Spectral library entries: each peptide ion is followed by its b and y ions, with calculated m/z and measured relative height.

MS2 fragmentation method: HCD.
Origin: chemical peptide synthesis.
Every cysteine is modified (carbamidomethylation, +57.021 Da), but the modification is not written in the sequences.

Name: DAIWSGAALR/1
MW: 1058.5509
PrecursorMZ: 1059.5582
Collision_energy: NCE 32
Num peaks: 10
175.119 37 y1
288.203 5 y2
300.155 18 b3
486.235 9 b4
487.299 3 y5
574.331 7 y6
701.325 10 b7
760.410 5 y7
772.362 8 b8
944.531 100 y9

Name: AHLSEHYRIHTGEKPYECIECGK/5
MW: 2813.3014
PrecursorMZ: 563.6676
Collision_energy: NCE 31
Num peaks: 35
147.113 18 y1
204.134 20 y2
209.103 100 b2
303.649 3 y5^2+
322.187 21 b3
364.165 44 y3
383.665 9 y6^2+
409.219 6 b4
415.548 11 b10^3+
419.696 3 b7^2+
449.230 8 b11^3+
468.237 5 b12^3+
493.208 63 y4
497.746 12 b8^2+
511.252 13 b13^3+
538.262 11 b5
553.950 4 b14^3+
554.288 16 b9^2+
569.920 5 y14^3+
578.244 13 y9^2+
586.301 6 b15^3+
606.292 44 y5
622.818 13 b10^2+
642.292 9 y10^2+
673.342 8 b11^2+
675.321 8 b6
683.669 10 b17^3+
714.003 21 y17^3+
735.324 14 y12^2+
737.013 21 b18^3+
759.690 8 y18^3+
766.322 42 y6
785.847 13 y13^2+
895.365 13 y7
1155.481 14 y9

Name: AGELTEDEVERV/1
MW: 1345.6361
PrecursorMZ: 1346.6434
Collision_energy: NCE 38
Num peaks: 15
129.066 22 b2
258.108 82 b3
274.187 60 y2
371.193 21 b4
403.230 41 y3
472.240 16 b5
502.298 35 y4
601.283 10 b6
631.341 100 y5
716.310 13 b7
746.368 30 y6
845.352 10 b8
875.411 7 y7
1089.542 18 y9
1229.564 22 b11

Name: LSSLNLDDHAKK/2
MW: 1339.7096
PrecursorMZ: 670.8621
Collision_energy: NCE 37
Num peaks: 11
147.113 100 y1
201.123 71 b2
275.208 28 y2
346.245 24 y3
483.304 91 y4
598.331 43 y5
713.358 54 y6
826.442 65 y7
940.485 92 y8
1053.569 21 y9
1227.633 15 y11

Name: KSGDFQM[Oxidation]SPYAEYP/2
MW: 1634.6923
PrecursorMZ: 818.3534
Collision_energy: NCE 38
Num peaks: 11
116.071 100 y1
216.134 3 b2
279.134 35 y2
388.183 9 b4
405.676 4 b7^2+
449.192 6 b8^2+
497.719 4 b9^2+
663.310 12 b6
810.345 7 b7
897.377 22 b8
1157.493 6 b10